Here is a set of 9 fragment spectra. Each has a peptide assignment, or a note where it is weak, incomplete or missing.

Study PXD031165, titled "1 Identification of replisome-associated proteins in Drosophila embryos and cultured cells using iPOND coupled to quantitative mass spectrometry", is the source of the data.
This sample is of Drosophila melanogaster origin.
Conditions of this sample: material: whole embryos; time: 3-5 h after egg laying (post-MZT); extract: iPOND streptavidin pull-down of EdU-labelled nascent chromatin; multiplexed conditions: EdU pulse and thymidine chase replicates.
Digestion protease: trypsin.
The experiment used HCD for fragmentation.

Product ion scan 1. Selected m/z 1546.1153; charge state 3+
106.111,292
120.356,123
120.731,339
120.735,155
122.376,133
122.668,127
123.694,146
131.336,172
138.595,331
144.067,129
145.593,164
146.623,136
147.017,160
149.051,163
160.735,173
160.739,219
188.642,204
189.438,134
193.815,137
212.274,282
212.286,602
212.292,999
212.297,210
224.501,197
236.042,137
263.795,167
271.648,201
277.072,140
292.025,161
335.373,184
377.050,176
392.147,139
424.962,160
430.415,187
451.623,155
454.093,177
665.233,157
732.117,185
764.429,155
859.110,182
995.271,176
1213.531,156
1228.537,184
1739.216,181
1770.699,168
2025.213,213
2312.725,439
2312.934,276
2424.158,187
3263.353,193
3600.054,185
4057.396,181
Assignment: not identified

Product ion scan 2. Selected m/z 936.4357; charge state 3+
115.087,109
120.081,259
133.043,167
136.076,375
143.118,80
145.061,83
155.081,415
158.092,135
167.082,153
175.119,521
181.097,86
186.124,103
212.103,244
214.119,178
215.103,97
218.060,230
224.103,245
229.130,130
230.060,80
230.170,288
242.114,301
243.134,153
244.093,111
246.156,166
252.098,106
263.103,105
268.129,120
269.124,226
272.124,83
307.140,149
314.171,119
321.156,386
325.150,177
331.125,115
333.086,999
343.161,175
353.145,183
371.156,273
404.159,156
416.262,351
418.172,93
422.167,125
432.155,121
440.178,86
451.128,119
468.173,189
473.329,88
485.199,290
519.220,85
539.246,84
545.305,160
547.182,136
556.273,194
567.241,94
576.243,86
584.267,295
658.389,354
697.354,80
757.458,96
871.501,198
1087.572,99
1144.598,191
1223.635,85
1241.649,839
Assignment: no confident match

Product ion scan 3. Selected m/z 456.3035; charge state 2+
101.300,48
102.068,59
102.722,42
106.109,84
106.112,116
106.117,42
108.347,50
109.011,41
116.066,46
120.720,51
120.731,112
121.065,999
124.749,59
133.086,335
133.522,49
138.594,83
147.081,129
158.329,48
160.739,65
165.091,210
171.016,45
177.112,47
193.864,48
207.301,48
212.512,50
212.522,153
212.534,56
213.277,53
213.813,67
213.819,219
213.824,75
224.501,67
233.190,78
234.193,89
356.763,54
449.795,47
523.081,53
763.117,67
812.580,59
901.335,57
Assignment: no peptide assigned

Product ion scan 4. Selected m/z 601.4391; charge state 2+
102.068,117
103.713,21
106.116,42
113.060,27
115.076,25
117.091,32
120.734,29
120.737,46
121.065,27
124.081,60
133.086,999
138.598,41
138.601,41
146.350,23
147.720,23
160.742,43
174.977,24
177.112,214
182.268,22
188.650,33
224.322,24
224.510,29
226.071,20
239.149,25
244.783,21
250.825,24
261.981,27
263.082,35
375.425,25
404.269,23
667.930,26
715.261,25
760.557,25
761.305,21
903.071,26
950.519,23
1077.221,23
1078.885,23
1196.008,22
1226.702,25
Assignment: unknown

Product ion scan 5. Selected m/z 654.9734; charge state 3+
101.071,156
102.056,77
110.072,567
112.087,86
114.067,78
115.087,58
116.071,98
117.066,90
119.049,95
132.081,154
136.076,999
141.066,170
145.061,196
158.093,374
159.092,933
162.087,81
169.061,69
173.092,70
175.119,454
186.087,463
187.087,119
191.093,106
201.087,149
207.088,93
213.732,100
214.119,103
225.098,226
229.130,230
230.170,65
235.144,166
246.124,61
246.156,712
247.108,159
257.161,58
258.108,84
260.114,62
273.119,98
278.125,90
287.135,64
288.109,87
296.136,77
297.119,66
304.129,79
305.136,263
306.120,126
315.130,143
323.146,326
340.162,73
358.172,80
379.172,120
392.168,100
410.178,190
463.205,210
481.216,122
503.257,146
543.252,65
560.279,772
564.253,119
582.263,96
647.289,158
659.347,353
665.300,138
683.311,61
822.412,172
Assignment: no confident match

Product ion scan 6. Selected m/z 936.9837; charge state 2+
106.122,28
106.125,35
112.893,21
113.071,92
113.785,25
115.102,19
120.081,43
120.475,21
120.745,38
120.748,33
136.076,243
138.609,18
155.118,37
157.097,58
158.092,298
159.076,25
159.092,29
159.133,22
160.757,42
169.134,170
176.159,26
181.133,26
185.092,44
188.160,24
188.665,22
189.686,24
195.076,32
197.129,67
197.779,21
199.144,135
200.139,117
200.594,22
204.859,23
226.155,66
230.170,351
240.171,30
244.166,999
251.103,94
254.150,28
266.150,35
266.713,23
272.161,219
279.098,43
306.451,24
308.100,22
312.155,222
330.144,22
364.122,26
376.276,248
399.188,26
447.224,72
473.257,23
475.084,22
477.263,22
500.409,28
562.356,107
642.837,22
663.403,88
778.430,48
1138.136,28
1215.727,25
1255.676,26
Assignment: no reliable match

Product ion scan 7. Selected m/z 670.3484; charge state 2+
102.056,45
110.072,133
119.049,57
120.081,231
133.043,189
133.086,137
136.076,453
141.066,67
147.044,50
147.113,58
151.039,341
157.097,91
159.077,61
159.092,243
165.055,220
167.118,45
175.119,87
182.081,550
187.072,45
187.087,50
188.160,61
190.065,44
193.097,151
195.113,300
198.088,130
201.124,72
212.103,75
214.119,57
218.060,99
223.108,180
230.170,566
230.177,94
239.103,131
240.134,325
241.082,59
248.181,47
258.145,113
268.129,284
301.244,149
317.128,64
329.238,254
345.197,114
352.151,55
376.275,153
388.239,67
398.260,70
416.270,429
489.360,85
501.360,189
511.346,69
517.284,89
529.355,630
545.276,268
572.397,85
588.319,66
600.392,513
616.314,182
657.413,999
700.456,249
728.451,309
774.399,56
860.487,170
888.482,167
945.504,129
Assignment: unassigned

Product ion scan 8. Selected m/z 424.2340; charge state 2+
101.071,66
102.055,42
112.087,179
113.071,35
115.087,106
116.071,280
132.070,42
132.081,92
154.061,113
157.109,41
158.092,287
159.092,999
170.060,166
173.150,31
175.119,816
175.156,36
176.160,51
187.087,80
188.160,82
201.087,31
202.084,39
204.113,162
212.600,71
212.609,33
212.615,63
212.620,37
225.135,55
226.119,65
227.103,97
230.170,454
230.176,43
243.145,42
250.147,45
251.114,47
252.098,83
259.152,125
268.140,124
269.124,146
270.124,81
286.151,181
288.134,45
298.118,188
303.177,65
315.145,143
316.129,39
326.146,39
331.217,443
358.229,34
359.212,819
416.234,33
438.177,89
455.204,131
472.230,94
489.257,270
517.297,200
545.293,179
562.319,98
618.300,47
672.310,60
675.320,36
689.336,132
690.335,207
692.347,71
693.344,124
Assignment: unidentified

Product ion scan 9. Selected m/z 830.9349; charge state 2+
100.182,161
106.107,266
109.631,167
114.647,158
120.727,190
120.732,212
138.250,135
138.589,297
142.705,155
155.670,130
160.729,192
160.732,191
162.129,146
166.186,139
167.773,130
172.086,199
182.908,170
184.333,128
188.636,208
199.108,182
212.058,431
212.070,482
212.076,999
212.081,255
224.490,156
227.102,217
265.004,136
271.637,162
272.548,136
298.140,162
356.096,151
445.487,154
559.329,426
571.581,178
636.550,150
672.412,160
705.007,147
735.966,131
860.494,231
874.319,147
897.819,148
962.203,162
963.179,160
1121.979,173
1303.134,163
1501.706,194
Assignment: no peptide assigned